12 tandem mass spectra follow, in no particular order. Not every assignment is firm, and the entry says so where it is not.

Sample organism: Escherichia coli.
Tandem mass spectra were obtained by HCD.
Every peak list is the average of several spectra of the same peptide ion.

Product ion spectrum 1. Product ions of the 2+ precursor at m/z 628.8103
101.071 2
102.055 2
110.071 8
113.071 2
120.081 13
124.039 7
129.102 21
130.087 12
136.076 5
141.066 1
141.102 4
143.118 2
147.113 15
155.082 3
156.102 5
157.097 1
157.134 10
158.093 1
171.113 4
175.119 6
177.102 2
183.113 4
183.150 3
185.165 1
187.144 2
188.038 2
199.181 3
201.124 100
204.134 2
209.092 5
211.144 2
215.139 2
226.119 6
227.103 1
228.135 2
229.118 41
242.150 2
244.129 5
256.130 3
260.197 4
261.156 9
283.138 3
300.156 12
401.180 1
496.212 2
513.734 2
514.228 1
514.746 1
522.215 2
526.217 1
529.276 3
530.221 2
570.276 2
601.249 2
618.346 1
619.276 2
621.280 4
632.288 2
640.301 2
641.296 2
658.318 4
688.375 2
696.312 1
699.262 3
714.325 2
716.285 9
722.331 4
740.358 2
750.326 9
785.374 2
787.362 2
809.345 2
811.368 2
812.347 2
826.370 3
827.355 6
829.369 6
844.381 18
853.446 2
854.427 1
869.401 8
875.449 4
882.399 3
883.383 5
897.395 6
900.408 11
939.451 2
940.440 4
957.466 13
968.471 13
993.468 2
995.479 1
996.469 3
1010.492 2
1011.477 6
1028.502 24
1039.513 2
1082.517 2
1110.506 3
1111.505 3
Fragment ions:
y1	147.113
y2	261.156
y5	658.318
y6	787.362
y7	844.381
y8	957.466
y9	1028.502
b2	229.118
b3	300.156
b7	750.326
b8	897.395
b9	996.469
b10	1110.506
y1-H2O	129.102
y1-NH3	130.087
y2-NH3	244.129
y5-H2O	640.301
y5-NH3	641.296
y7-H2O	826.370
y7-NH3	827.355
y8-H2O	939.451
y8-NH3	940.440
y9-H2O	1010.492
y9-NH3	1011.477
a2	201.124
a7	722.331
a8	869.401
a9	968.471
a10	1082.517
int LG-CO	143.118
int LG	171.113
int ALG	242.150
imm E	102.055
imm F	120.081
b10 M+1	1111.505
Candidate: DIALGEEFVNK + a sodium ion in place of a proton (+21.982 Da) (site open)
ID confidence: 99%

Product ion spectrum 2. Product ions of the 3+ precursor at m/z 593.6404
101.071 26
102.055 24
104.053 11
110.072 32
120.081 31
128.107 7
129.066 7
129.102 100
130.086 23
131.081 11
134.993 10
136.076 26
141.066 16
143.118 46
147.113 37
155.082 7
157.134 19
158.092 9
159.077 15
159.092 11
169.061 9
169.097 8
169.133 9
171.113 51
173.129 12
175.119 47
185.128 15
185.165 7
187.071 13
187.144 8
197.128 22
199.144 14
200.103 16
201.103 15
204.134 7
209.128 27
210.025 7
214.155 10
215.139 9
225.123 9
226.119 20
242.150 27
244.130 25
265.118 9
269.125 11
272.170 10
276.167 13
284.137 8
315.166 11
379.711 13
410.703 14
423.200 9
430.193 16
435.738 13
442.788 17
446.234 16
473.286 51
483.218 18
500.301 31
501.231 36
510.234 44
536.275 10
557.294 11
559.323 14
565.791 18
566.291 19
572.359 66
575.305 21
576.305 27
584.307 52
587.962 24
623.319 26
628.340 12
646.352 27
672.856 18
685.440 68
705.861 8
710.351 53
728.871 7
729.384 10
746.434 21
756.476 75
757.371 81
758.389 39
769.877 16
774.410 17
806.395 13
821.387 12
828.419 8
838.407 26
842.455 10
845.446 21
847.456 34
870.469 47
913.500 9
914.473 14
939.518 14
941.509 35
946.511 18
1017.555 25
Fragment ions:
y1	175.119
y2	276.167
y3	423.200
y4	510.234
y5	623.319
y6	710.351
y7	838.407
b2	199.144
b6	628.340
b8	870.469
b8^2+	435.738
b9	941.509
y1-NH3	158.092
y4-CH4SO	446.234
y5-CH4SO	559.323
y6-CH4SO	646.352
y7-CH4SO	774.410
y7-NH3	821.387
y7-H2O^2+	410.703
y8-CH4SO	845.446
a9	913.500
prec-NH3^3+	587.962
imm Q	101.071
imm E	102.055
imm M	104.053
Candidate: VVRSDAELAQSISM[Oxidation]TR
ID confidence: 99%

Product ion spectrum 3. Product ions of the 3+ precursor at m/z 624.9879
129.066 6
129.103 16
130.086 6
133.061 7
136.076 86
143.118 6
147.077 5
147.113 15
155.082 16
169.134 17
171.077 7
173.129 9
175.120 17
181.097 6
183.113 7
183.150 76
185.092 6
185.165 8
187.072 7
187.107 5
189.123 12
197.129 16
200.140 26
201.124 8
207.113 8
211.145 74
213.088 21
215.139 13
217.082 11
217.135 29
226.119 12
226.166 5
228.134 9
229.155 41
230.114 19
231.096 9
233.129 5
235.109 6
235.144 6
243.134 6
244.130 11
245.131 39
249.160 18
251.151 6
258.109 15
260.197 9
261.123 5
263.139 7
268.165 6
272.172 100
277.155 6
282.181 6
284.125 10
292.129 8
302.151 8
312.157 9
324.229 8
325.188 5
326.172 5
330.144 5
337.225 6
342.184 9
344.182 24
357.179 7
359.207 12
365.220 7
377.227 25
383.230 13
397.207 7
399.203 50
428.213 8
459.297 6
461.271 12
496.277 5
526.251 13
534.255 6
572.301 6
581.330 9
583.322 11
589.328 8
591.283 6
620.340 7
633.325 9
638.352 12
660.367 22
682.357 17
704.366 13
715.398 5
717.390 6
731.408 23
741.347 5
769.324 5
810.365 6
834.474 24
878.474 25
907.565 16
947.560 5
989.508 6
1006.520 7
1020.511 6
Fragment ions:
y1	147.113
y2	260.197
y4	461.271
y5	589.328
y6	660.367
y7	731.408
y8	878.474
y9	1006.520
b2	277.155
b5	534.255
b6	633.325
b7	704.366
y1-H2O	129.103
y1-NH3	130.086
y5-NH3	572.301
y9-NH3	989.508
a2	249.160
imm Y	136.076
Candidate: YLDAAVAYQFAAQSNIK
ID confidence: 99%

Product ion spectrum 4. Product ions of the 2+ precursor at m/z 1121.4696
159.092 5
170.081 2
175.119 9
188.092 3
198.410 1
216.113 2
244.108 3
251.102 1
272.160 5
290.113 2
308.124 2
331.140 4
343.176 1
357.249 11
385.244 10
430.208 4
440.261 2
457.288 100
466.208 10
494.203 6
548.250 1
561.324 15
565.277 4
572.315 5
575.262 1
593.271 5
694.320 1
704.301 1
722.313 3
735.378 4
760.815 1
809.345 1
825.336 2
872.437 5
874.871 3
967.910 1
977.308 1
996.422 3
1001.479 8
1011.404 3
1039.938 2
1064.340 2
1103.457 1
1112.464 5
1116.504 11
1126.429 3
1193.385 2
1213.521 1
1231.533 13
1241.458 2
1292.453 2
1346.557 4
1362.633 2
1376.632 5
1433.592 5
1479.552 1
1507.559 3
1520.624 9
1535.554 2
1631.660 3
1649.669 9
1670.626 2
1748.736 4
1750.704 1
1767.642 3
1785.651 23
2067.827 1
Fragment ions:
y1	175.119
y4	457.288
y5	572.315
y6	735.378
y7	872.437
y8	1001.479
y9	1116.504
y10	1231.533
y11	1346.557
y12	1433.592
y13	1520.624
y13^2+	760.815
y14	1649.669
y14^2+	825.336
y15	1748.736
y15^2+	874.871
y16^2+	967.910
y17^2+	996.422
y18^2+	1039.938
b2	251.102
b3	308.124
b4	494.203
b5	593.271
b6	722.313
b7	809.345
b9	1011.404
b10	1126.429
b11	1241.458
b13	1507.559
b14	1670.626
b15	1785.651
b18	2067.827
y4-NH3	440.261
y10-H2O	1213.521
y14-H2O	1631.660
b3-H2O	290.113
b5-H2O	575.262
b6-H2O	704.301
b15-H2O	1767.642
a4	466.208
a5	565.277
a6	694.320
a13	1479.552
prec-H2O^2+	1112.464
int GW-CO	216.113
int GW	244.108
int SGW	331.140
int GWV	343.176
int SGWV	430.208
imm W	159.092
Candidate: YSGWVESSDN[Deamidated]DEHYDPGKR
ID confidence: 99%

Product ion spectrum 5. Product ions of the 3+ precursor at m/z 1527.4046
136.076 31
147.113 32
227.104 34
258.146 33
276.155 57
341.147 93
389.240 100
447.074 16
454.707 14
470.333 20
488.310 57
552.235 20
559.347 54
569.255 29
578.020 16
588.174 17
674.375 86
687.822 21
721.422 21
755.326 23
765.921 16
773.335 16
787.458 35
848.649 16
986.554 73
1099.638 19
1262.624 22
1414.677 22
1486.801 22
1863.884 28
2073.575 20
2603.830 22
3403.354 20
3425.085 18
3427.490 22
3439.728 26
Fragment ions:
y1	147.113
y2	276.155
y3	389.240
y4	488.310
y5	559.347
y6	674.375
y7	787.458
y9	986.554
y10	1099.638
y14	1486.801
b16	1863.884
y2-H2O	258.146
b11-H2O	1262.624
int PE	227.104
imm Y	136.076
Candidate: WSDVVIHN[Deamidated]NTLYYTGVPEN[Deamidated]LDADAFEQTANTLAQIDAVLEK
ID confidence: 40%
Also possible: WSDVVIHNN[Deamidated]TLYYTGVPEN[Deamidated]LDADAFEQTANTLAQIDAVLEK (35%)
The fragments leave the site open.

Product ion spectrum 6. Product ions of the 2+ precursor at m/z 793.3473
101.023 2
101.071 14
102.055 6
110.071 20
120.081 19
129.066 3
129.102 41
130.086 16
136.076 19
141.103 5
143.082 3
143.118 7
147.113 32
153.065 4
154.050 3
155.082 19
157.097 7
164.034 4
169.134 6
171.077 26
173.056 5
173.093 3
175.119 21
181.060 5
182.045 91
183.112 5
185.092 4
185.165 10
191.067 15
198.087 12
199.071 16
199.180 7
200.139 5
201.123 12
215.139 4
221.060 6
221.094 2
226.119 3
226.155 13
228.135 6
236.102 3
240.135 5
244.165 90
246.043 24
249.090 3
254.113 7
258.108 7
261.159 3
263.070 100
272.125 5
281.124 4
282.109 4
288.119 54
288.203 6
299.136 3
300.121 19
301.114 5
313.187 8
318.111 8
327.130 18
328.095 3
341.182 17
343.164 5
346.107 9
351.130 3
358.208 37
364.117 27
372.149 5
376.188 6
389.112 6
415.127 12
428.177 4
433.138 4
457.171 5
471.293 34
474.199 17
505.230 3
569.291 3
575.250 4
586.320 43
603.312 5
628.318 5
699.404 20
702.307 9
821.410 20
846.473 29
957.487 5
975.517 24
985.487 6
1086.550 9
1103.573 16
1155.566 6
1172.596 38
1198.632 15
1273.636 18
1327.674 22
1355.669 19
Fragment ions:
y1	147.113
y2	244.165
y3	358.208
y4	471.293
y5	586.320
y6	699.404
y7	846.473
y8	975.517
y9	1103.573
b2	263.070
b3	364.117
y1-H2O	129.102
y1-NH3	130.086
y2-H2O	226.155
y3-NH3	341.182
y5-NH3	569.291
y9-NH3	1086.550
b3-H2O	346.107
int DLN	343.164
int FID	376.188
int EFID	505.230
imm Q	101.071
imm E	102.055
imm F	120.081
Candidate: D[Oxidation]MTC[Oxidation]QEFIDLNPK
ID confidence: 99%

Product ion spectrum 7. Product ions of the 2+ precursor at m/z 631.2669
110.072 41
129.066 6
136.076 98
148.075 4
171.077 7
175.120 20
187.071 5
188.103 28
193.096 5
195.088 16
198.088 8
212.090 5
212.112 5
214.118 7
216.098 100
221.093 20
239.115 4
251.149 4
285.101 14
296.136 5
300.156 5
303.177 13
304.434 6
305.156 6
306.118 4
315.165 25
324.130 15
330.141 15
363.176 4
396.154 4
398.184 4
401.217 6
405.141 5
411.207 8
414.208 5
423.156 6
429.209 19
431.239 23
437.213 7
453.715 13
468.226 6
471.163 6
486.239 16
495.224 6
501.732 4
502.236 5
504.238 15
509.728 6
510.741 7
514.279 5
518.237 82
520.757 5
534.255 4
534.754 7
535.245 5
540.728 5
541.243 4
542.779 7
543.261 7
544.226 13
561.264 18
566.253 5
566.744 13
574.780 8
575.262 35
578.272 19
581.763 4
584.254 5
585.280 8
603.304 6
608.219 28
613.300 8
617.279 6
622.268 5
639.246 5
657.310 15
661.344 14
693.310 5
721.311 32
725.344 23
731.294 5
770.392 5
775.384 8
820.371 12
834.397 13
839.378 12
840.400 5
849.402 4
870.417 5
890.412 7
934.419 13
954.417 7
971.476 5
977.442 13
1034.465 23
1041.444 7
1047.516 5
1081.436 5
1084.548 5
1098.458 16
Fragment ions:
y1	175.120
y2	303.177
y3	431.239
y4	578.272
y5	725.344
y5^2+	363.176
y6	839.378
y7	954.417
y8	1041.444
y9	1098.458
b2	221.093
b4	423.156
y3-NH3	414.208
y4-CH4SO	514.279
y5-CH4SO	661.344
y6-CH4SO	775.384
y7-CH4SO	890.412
y8-CH4SO	977.442
y9-CH4SO	1034.465
y9-NH3	1081.436
y9-H2O^2+	540.728
b4-H2O	405.141
a2	193.096
prec-H2O^2+	622.268
imm Y	136.076
Candidate: YGSDNFM[Oxidation]QQR
ID confidence: 99%

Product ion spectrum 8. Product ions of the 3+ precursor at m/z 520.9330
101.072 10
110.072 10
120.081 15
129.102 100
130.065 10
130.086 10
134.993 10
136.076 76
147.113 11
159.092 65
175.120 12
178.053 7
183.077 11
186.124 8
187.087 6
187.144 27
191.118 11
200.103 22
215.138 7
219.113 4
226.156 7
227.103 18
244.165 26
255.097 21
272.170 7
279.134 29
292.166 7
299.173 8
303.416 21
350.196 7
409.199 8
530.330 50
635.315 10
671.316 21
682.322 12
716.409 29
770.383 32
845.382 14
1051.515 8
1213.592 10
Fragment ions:
y1	147.113
y2	244.165
y5	530.330
y6	716.409
y9	1051.515
y11^2+	635.315
b2	292.166
b6	682.322
b7	845.382
y1-H2O	129.102
y1-NH3	130.086
y2-H2O	226.156
y6-NH3^2+	350.196
int AF-CO	191.118
int AF	219.113
imm F	120.081
imm Y	136.076
imm W	159.092
Candidate: YKAFDGYWGTKPK
ID confidence: 99%

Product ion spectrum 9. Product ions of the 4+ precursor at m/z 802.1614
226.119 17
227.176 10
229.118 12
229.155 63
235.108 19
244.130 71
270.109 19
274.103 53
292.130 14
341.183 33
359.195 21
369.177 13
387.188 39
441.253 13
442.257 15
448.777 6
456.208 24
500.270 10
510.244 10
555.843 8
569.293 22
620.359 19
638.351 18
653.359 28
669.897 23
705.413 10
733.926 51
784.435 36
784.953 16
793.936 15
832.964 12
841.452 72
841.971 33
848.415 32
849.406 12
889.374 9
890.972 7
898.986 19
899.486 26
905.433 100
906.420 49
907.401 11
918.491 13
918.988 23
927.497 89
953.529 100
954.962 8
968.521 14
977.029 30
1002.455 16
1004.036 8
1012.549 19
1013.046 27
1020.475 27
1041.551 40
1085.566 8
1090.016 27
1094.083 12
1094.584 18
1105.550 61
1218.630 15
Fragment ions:
y9^2+	448.777
y11^2+	555.843
y12^2+	620.359
y13^2+	669.897
y14^2+	705.413
y15^2+	733.926
y18^2+	898.986
y19^2+	927.497
y20^2+	977.029
y21^2+	1012.549
y22^2+	1094.083
b2	292.130
y4-NH3	442.257
y17-NH3^2+	832.964
y19-H2O^2+	918.491
y19-NH3^2+	918.988
y20-NH3^2+	968.521
y21-NH3^2+	1004.036
y22-NH3^2+	1085.566
b8-NH3	889.374
b9-NH3	1002.455
y18^2+ M+1	899.486
y21^2+ M+1	1013.046
y22^2+ M+1	1094.584
Candidate: YQNTNVEGIYAVGDNTGAVELTPVAVAAGRR
ID confidence: 99%

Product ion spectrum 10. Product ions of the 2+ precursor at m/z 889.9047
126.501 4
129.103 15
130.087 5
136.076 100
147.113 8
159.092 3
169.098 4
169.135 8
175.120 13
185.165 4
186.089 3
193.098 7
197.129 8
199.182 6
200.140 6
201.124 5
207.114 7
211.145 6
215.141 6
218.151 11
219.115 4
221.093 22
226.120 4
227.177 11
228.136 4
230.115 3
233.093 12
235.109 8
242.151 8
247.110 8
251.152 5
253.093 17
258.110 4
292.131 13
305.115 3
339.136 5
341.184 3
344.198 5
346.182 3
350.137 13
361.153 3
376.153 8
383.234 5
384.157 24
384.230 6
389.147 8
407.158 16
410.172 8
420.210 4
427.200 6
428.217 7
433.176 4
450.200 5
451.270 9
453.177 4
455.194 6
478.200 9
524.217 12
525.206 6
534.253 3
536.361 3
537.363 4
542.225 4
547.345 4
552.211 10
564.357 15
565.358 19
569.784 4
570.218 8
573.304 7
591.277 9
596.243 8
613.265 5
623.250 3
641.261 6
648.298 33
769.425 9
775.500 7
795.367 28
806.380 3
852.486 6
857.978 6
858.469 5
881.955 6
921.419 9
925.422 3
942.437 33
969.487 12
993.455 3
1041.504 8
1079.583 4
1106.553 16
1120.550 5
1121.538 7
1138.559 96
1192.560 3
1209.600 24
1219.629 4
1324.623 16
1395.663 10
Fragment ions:
y1	147.113
y2	218.151
y4	420.210
y5	534.253
y6	591.277
y7	648.298
y8	795.367
y9	942.437
y10	1041.504
y11	1138.559
y11^2+	569.784
y12	1209.600
y13	1324.623
y14	1395.663
b2	221.093
b3	384.157
b4	455.194
b5	570.218
b6	641.261
y1-H2O	129.103
y1-NH3	130.087
y2-H2O	200.140
y2-NH3	201.124
y11-H2O	1120.550
y11-NH3	1121.538
y12-NH3	1192.560
b5-H2O	552.211
b6-H2O	623.250
a2	193.098
a4	427.200
a5	542.225
a6	613.265
int AP	169.098
int PV-CO	169.135
int PV	197.129
int YA-CO	207.114
int YA	235.109
int ADA	258.110
int GYA	292.131
int PVF	344.198
int YAD	350.137
int GYAD	407.158
imm Y	136.076
Candidate: YGYADAPVFFGGNSDAK
ID confidence: 99%

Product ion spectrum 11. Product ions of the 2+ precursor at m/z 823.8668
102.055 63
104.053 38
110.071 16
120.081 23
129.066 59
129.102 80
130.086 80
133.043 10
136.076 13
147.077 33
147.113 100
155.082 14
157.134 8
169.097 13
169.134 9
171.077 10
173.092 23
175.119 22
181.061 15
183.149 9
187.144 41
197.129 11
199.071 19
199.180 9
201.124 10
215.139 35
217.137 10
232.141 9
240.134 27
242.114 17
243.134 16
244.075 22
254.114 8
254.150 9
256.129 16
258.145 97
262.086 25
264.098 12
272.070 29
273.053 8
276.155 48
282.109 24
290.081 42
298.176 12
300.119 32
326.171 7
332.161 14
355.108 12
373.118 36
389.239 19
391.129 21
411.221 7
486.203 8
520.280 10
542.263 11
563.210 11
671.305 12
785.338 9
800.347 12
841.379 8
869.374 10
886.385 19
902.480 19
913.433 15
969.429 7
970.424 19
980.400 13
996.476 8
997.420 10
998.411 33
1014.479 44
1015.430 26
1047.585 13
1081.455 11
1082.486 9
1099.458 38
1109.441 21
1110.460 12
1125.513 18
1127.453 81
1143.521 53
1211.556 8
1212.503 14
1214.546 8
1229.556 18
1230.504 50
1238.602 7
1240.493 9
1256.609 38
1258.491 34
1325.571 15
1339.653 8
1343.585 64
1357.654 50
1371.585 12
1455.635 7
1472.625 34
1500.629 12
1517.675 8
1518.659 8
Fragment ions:
y1	147.113
y2	276.155
y3	389.239
y4	520.280
y6	800.347
y7	913.433
y8	1014.479
y9	1143.521
y10	1256.609
y11	1357.654
y12	1517.675
b2	290.081
b3	391.129
b8	998.411
b9	1127.453
b10	1258.491
b11	1371.585
b12	1500.629
y1-H2O	129.102
y1-NH3	130.086
y2-H2O	258.145
y8-H2O	996.476
y9-H2O	1125.513
y10-H2O	1238.602
y11-H2O	1339.653
b2-H2O	272.070
b3-H2O	373.118
b4-H2O	486.203
b8-H2O	980.400
b9-H2O	1109.441
b10-H2O	1240.493
a1	102.055
a2	262.086
a8	970.424
a9	1099.458
a10	1230.504
a11	1343.585
a12	1472.625
int TL-CO	187.144
int TL-H2O	197.129
int TL	215.139
int LE	243.134
imm M	104.053
imm C(cam)	133.043
b9-H2O M+1	1110.460
y12 M+1	1518.659
Candidate: EC[Carbamidomethyl]TLETLEEMLEK with a sodium ion in place of a proton (+21.982 Da); the site is not settled
ID confidence: 99%

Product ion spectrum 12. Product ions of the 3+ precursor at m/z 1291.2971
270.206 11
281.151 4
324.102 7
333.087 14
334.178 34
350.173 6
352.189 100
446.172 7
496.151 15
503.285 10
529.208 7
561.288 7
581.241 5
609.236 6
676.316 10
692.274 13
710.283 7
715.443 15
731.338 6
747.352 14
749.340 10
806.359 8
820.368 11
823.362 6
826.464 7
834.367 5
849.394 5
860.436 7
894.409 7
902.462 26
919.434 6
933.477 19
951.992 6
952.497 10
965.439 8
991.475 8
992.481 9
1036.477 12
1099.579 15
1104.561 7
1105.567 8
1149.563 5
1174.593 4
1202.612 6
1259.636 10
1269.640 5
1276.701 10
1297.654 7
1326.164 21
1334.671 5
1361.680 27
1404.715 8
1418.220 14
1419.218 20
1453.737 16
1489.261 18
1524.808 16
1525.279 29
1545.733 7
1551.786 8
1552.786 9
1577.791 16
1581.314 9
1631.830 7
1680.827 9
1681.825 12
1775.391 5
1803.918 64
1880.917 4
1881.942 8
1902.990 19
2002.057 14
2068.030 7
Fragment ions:
y16^2+	952.497
y21^2+	1269.640
y28^2+	1525.279
b2	324.102
b4	496.151
b5	609.236
b6	710.283
b7	823.362
b8	894.409
b9	965.439
b10	1036.477
b11	1149.563
b14	1334.671
b20	2068.030
y9-NH3	1099.579
b6-H2O	692.274
b12-H2O	1202.612
b13-H2O	1259.636
a5	581.241
Candidate: YC[Carbamidomethyl]GDLTLAAAIAGGC[Carbamidomethyl]EFVVVPEVEFSREDLVN[Deamidated]EIK
ID confidence: 75%
Also possible: YC[Carbamidomethyl]GDLTLAAAIAGGC[Carbamidomethyl]EFVVVPEVEFSR[Deamidated]EDLVNEIK (15%)
The fragments leave the site open.